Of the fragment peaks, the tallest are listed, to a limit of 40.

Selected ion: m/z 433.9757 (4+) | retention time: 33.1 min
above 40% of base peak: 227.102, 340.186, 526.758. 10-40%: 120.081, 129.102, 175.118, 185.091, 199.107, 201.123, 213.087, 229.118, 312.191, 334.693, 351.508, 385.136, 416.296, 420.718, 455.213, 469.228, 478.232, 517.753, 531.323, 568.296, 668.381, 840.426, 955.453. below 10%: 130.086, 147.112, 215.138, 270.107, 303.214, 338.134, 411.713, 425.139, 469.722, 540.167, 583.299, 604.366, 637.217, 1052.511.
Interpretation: VEPEILPDGDHDLKR - 0.99
PTMs: none
Theoretical neutral mass: 1731.8792 Da
Intensity explained: 87%
Bond coverage: 11 of 14
Observed mass: 1731.874 Da
Stretches of unproven order: V1-E2, P3-E4, G9-D10
Ion assignments:
ion	m/z
y1	175.118
int PD-CO	185.091
int EP-CO	199.107
a2	201.123
int PD	213.087
int EP	227.102
b2	229.118
int PDG	270.107
y2	303.214
y5²⁺	334.693
int PEI	340.186
y9³⁺	351.508
int PDGD	385.136
y7-H2O²⁺	411.713
y3	416.296
y7²⁺	420.718
int DGDH	425.139
b4	455.213
y8-H2O²⁺	469.228
y8-NH3²⁺	469.722
y8²⁺	478.232
y9-H2O²⁺	517.753
y9²⁺	526.758
y4	531.323
b5	568.296
y10²⁺	583.299
int PDGDHD	637.217
y5	668.381
y7	840.426
y8	955.453
y9	1052.511

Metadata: The analysed material came from Homo sapiens. Sample details: clinical group: rheumatoid arthritis; material: CD14+ monocytes; treatment: tocilizumab; time: 4 months; method: LC-MS/MS Q Exactive. Fragmentation = HCD.